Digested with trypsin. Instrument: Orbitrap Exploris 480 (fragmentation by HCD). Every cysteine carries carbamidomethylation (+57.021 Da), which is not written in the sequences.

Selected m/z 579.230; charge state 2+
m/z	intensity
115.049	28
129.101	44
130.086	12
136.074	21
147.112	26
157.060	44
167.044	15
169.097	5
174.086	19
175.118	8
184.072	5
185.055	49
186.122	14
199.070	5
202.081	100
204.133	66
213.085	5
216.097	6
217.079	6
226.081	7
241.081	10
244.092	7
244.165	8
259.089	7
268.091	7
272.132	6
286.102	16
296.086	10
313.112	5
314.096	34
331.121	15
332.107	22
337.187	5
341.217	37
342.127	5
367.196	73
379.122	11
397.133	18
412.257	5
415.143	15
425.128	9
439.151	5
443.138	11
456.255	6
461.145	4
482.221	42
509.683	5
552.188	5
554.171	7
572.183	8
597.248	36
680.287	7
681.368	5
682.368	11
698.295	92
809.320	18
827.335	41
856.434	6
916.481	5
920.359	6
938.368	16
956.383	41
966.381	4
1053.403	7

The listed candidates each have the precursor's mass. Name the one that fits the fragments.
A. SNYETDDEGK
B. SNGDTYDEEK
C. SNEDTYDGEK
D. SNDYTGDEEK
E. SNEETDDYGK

(E)

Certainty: very high
Ion assignments:
mz,ion
147.112,y1
204.133,y2
367.196,y3
482.221,y4
597.248,y5
698.295,y6
827.335,y7
956.383,y8
202.081,b2
331.121,b3
129.101,y1-H2O
130.086,y1-NH3
186.122,y2-H2O
680.287,y6-H2O
809.320,y7-H2O
938.368,y8-H2O
1053.403,y9-NH3
184.072,b2-H2O
185.055,b2-NH3
313.112,b3-H2O
314.096,b3-NH3
443.138,b4-NH3
174.086,a2
199.070,internal TD-H2O
216.097,internal NE-CO
217.079,internal TD
226.081,internal NE-H2O
241.081,internal EE-H2O
244.092,internal NE
259.089,internal EE
332.107,internal TDD
461.145,internal ETDD
136.074,Y immonium